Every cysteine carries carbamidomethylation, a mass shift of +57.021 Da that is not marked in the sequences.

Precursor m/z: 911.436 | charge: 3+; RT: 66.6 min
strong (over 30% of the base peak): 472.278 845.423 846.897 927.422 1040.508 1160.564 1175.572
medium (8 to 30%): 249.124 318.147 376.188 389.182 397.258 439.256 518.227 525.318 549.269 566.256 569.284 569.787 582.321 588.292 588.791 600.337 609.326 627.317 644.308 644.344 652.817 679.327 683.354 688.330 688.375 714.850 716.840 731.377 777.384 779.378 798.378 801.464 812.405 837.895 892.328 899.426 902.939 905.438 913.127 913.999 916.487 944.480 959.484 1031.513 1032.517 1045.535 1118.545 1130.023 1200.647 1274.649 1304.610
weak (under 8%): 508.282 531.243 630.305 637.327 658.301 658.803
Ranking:
- IDFVAHDEIPYGAEGSDDIYQHIK 99%
Modified residues: none; Theoretical neutral mass: 2731.2766 Da; Bonds covered: 17 of 23
Annotated peaks: 318.15 -> int PYG, 376.19 -> b3, 389.18 -> int PYGA, 397.26 -> y3, 508.28 -> y4-NH3, 518.23 -> int PYGAE, 525.32 -> y4, 569.28 -> b10^2, 569.79 -> b10^2 13C, 588.29 -> y10^2, 588.79 -> y10^2 13C, 652.82 -> y11^2, 679.33 -> b12^2, 683.35 -> b6, 688.33 -> y12^2, 688.38 -> y5, 714.85 -> b13^2, 716.84 -> y13^2, 779.38 -> b14^2, 798.38 -> b7, 801.46 -> y6, 837.90 -> y15-H2O^2, 846.90 -> y15^2, 899.43 -> a8, 905.44 -> p-H2O^3, 916.49 -> y7, 927.42 -> b8, 1031.51 -> y8, 1040.51 -> b9, 1118.55 -> y9, 1175.57 -> y10, 1304.61 -> y11

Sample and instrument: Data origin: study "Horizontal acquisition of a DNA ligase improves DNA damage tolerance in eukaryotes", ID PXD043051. In terms of species, the sample is from Adineta vaga. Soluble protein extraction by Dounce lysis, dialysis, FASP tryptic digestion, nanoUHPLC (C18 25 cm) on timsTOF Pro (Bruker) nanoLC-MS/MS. Sample conditions: material: whole animal soluble protein extract. Proteolysis was carried out with trypsin. The instrument used was timsTOF Pro.